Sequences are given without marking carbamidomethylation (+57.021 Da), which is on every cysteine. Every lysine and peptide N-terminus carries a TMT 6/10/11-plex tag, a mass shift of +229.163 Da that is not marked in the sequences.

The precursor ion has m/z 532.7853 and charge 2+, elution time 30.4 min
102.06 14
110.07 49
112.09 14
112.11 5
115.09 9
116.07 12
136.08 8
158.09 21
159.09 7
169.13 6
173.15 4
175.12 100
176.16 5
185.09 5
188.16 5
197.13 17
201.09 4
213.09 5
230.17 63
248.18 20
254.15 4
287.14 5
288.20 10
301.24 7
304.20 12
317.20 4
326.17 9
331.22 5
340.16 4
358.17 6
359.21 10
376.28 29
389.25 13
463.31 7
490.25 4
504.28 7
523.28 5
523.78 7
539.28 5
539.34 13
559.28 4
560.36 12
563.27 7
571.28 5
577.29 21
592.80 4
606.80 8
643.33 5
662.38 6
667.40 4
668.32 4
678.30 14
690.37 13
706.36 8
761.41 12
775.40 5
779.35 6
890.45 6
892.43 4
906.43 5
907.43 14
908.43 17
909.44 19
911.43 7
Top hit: EMSIAER [0.99]
Modifications: only the fixed ones
Chemical formula: C41[13C]4H78N11[15N]O15S
Error: +2.4 ppm
Backbone bonds with an ion: 6 of 6
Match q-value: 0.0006
Organism: Oreochromis niloticus
Residues the ladder does not order: none
Peak identities: 175.12 is y1 | 230.17 is intact tag | 158.09 is y1-NH3 | 577.29 is b3 | 112.09 is immonium R-NH3 | 102.06 is immonium E | 690.37 is b4 | 761.41 is b5 | 359.21 is b1 | 706.36 is y6 | 523.78 is parent-H2O 2+ | 358.17 is y3-NH3 | 890.45 is b6 | 662.38 is a4 | 331.22 is a1 | 287.14 is y2-NH3 | 559.28 is b3-H2O | 490.25 is b2

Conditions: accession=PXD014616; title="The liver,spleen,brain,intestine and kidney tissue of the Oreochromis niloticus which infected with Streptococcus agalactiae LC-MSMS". The sample was obtained from Oreochromis niloticus niloticus. Recorded for this sample: fraction: 5. Digestion of the proteins employed trypsin. Instrument and fragmentation method: Q Exactive, HCD.